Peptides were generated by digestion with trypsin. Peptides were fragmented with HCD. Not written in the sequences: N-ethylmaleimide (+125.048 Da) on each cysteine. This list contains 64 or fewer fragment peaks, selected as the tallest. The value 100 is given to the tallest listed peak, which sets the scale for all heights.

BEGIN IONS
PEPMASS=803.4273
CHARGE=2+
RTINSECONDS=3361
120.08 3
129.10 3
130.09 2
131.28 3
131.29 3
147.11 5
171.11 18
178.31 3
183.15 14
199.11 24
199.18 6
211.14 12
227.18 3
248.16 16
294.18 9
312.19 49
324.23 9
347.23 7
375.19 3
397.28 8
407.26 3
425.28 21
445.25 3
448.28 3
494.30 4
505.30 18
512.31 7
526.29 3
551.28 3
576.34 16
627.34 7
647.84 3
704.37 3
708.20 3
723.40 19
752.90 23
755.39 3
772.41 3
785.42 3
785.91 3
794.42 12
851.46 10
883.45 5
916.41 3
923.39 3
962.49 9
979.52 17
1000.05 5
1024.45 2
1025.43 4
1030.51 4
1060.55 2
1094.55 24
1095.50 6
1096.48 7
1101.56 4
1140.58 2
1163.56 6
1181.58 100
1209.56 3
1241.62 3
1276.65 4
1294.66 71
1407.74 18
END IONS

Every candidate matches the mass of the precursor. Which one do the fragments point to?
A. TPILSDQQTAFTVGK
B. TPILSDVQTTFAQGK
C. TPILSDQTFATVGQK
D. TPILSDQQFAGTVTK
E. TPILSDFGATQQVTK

D - TPILSDQQFAGTVTK.

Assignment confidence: very high, 99%
Fragment assignments: 120.08 imm F | 129.10 y1-H2O | 130.09 y1-NH3 | 147.11 y1 | 171.11 a2 | 183.15 int(PI-CO) | 199.11 b2 | 199.18 int(IL-CO) | 211.14 int(PI) | 227.18 int(IL) | 248.16 y2 | 294.18 b3-H2O | 312.19 b3 | 324.23 int(PIL) | 347.23 y3 | 397.28 a4 | 407.26 b4-H2O | 425.28 b4 | 448.28 y4 | 494.30 b5-H2O | 505.30 y5 | 512.31 b5 | 526.29 int(PILSD) | 576.34 y6 | 627.34 b6 | 647.84 y12 2+ | 704.37 y13 2+ | 723.40 y7 | 752.90 y14 2+ | 755.39 b7 | 794.42 precursor-H2O 2+ | 851.46 y8 | 883.45 b8 | 962.49 y9-NH3 | 979.52 y9 | 1030.51 b9 | 1094.55 y10 | 1101.56 b10 | 1140.58 b11-H2O | 1163.56 y11-H2O | 1181.58 y11 | 1241.62 b12-H2O | 1276.65 y12-H2O | 1294.66 y12 | 1407.74 y13